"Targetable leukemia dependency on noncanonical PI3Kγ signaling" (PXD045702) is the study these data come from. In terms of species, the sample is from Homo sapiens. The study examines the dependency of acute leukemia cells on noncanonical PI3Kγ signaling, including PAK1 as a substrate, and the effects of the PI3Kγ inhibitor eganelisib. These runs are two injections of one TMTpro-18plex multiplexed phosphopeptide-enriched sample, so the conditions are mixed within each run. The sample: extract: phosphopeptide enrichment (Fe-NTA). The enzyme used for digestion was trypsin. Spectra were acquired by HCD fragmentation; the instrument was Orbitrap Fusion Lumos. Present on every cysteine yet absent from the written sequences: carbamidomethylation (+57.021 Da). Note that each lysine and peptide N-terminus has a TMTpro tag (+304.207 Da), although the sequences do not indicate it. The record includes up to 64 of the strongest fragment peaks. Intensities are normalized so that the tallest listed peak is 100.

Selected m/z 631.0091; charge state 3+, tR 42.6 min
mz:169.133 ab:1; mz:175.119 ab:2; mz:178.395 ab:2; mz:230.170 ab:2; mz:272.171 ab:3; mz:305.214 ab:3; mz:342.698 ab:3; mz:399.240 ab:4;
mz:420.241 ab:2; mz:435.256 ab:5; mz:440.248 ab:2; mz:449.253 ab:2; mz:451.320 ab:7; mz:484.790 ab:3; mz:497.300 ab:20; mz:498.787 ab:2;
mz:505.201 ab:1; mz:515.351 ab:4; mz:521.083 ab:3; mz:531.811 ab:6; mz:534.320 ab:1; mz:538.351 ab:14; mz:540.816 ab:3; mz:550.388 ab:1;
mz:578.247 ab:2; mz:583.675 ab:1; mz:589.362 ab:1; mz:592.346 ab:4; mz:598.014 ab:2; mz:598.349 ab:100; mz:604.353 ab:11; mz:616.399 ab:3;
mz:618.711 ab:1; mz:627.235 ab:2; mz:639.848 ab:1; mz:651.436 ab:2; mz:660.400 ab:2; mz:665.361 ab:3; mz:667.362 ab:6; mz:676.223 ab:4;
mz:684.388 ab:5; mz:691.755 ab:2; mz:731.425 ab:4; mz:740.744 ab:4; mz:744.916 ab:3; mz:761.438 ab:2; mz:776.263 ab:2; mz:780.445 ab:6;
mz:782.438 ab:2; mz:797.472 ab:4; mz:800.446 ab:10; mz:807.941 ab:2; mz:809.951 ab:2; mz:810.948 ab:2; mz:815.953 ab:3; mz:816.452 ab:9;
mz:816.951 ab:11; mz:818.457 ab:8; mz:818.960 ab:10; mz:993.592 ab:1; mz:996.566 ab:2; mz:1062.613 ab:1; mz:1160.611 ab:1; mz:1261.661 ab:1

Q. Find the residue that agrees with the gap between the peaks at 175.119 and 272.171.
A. It works out to 97.052, which fits proline (P) (residue mass 97.053).

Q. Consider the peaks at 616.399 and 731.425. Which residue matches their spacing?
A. Measured gap 115.026 versus residue mass 115.027: a match to aspartate (D).

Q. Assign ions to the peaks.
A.
175.119 y1
272.171 y2
684.388 y6
342.698 y6^2+
797.472 y7
399.240 y7^2+
993.592 y9
497.300 y9^2+
515.351 b2
616.399 b3
731.425 b4
667.362 y6-NH3
780.445 y7-NH3
1062.613 y10-H3PO4
531.811 y10-H3PO4^2+
639.848 y12-H3PO4^2+
800.446 b5-H3PO4
996.566 b7-H3PO4
761.438 b12-H3PO4^2+
598.349 precursor-H3PO4^3+
305.214 whole tag

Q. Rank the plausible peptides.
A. PITDS[+79.9663]PVLGAQRPR (confident)

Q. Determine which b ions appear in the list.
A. b2, b3 and b4.

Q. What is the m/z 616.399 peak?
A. Identity of m/z 616.399: b3 - the first 3 residues (PIT), charge 1+.

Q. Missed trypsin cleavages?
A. There are none.